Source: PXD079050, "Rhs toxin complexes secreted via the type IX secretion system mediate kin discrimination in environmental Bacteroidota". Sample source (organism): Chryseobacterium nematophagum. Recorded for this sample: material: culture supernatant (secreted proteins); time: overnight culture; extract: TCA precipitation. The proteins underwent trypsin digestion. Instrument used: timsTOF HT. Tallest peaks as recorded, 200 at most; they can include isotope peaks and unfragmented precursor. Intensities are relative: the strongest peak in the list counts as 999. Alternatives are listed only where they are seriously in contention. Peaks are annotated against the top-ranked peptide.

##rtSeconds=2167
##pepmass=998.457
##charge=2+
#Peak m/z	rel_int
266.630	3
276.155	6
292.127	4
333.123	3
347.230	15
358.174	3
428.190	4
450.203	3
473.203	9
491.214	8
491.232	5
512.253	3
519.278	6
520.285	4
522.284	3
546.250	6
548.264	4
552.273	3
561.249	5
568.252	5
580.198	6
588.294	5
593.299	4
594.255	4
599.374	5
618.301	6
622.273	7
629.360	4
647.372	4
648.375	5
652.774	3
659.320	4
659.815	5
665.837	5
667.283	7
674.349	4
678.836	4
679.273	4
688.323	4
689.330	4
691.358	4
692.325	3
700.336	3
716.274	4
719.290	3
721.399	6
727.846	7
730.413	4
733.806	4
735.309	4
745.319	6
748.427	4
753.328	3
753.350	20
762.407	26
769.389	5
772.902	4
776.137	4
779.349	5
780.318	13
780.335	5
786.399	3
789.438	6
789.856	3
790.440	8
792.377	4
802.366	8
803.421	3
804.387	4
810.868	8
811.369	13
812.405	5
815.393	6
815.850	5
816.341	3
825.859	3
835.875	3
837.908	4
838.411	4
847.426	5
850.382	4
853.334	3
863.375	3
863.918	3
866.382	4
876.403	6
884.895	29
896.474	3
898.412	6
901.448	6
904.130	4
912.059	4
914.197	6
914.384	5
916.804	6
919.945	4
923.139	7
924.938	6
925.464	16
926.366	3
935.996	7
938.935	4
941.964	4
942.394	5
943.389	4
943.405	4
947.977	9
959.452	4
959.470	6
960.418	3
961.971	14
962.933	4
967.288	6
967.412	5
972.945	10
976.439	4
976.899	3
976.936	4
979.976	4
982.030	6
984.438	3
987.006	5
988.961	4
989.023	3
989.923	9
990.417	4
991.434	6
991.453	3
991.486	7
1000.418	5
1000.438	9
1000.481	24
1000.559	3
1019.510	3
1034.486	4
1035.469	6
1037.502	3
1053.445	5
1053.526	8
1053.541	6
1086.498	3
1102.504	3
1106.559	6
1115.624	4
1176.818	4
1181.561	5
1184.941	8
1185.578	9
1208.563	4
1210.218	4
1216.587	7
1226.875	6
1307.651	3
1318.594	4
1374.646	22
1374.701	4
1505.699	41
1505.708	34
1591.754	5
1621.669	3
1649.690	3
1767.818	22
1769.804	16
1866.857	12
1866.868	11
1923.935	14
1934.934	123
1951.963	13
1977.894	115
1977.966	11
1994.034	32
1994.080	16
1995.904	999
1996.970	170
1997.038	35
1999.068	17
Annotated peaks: y3 +ISK = 347.230; y5 +GD = 519.278; y6 +K = 647.372; y7 +D = 762.407; y8 +Y = 925.464; y9 +Q = 1053.526; y10 +Y = 1216.587; y11^2 +T = 659.320; y12 +G = 1374.646; y13 +M = 1505.699; y13^2 = 753.350; y14^2 +D = 810.868; y15 +F = 1767.818; y16 +V = 1866.857; b4 = 491.214; b6 +MG = 679.273; b7 +T = 780.318; b14 = 1649.690; y6-H2O = 629.360; y12-H2O^2 = 678.836; y14-NH3^2 = 802.366; y16-H2O^2 = 924.938; b3-H2O = 358.174; b4-H2O = 473.203; b9-H2O = 1053.445; b14-H2O^2 = 816.341; precursor = 1995.904; y5 iso1 = 520.285; y14^2 iso1 = 811.369
Best match: EVFDMGTYQYDKGDISK (90%)
Elemental formula: C88H130N20O31S
Matched intensity: 50%
Cleavages seen: 13 of 16